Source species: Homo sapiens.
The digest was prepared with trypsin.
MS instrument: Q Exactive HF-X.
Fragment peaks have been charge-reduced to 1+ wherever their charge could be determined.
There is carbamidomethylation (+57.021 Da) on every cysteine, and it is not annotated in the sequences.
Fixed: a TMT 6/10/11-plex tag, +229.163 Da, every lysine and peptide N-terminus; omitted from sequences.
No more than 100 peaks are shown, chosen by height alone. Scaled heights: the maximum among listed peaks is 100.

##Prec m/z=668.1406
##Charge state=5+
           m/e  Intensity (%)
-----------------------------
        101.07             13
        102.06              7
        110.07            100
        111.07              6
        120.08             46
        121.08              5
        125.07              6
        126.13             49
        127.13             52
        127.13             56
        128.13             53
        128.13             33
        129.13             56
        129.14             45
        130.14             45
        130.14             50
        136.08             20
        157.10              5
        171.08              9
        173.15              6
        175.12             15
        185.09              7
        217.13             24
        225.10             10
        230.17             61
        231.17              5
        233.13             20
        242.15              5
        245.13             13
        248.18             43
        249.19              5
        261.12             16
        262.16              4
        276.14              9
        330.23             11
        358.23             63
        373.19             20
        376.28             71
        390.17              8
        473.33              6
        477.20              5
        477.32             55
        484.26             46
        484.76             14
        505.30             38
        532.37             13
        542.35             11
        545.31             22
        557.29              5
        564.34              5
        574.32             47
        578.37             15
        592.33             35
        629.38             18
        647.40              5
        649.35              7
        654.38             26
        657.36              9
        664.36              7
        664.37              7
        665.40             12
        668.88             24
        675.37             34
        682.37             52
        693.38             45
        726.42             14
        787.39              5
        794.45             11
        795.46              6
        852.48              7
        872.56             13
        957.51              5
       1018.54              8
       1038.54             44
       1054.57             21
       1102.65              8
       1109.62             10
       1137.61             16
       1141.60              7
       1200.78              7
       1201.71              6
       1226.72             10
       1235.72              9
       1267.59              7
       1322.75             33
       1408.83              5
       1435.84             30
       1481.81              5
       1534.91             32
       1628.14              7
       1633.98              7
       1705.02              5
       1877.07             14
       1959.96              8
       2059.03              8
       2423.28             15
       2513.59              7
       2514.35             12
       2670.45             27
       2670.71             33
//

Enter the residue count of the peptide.
24 amino acid residues.

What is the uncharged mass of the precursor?
3335.667 Da, obtained as 5 × (m/z − 1.00728).

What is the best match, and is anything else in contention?
QFSTPFQLQCHLENVHSPYESTTK (confidence 0.99)

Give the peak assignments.
y1 376.28
y2 477.32
y3 578.37
y4 665.40
y5 794.45
y6 957.51
y7 1054.57
y8 1141.60
b1 358.23
b2 505.30
b3 592.33
b4 693.38
b14 1959.96
b15 2059.03
y4-H2O 647.40
b3-H2O 574.32
b4-H2O 675.37
a1 330.23
a3 564.34
int SP-CO 157.10
int SP 185.09
int PF-CO 217.13
int HS 225.10
int PY-CO 233.13
int QL 242.15
int PF 245.13
int PY 261.12
int FQ 276.14
int PFQ 373.19
int PYE 390.17
int SPYE 477.20
immonium Q 101.07
immonium E 102.06
immonium H 110.07
immonium F 120.08
immonium Y 136.08
tag ion 230.17
tag reporter 126.13
tag reporter 127.13
tag reporter 127.13
tag reporter 128.13
tag reporter 128.13
tag reporter 129.13
tag reporter 129.14
tag reporter 130.14
tag reporter 130.14
immonium H isotope 111.07
immonium F isotope 121.08
tag ion isotope 231.17
y5 isotope 795.46

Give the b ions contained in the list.
b1, b2, b3, b4, b14 and b15.

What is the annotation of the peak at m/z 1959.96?
Ion: b14. m/z: 1959.96. Corresponds to the first 14 residues (QFSTPFQLQCHLEN), charge 1+.

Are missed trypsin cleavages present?
None.